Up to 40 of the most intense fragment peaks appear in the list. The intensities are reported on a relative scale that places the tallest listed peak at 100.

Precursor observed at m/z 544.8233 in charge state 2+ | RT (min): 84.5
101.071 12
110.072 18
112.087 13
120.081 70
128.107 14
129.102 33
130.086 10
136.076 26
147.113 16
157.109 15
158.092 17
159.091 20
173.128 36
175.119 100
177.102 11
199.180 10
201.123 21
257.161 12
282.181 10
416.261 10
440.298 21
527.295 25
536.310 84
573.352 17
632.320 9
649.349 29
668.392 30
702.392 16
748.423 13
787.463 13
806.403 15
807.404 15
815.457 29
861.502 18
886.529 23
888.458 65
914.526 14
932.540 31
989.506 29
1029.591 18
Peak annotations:
112.087,imm. R-17
120.081,imm. F
157.109,y1-18
158.092,y1-17
175.119,y1
257.161,y2-17
440.298,b4
536.310,p-17^2+
632.320,y5-17
649.349,y5
668.392,b6
748.423,y6
787.463,a7
815.457,b7
861.502,y7
886.529,a8
914.526,b8
932.540,y8
Top candidate: RALVPMFVR
Match confidence: secure, 99%
Modified residues: none | Formula: C50H85N15O10S | Bond coverage: 7 of 8 | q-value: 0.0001 | Protein match: NADPH--cytochrome P450 reductase (Por, P37040) | Residues: 506-514 | Order not fixed by the main ion series: P5-M6
Likely also present: VTGEEWLVR (2+), giving b2 201.123, y4 573.352, y5 702.392, y7 888.458, y8 989.506

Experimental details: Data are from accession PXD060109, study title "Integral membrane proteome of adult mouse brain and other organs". Sample organism: Mus musculus. Conditions of this sample: genotype: wild type; material: intestine; extract: integral membrane fraction (carbonate-extracted); time: adult. Proteins were subjected to digestion with trypsin.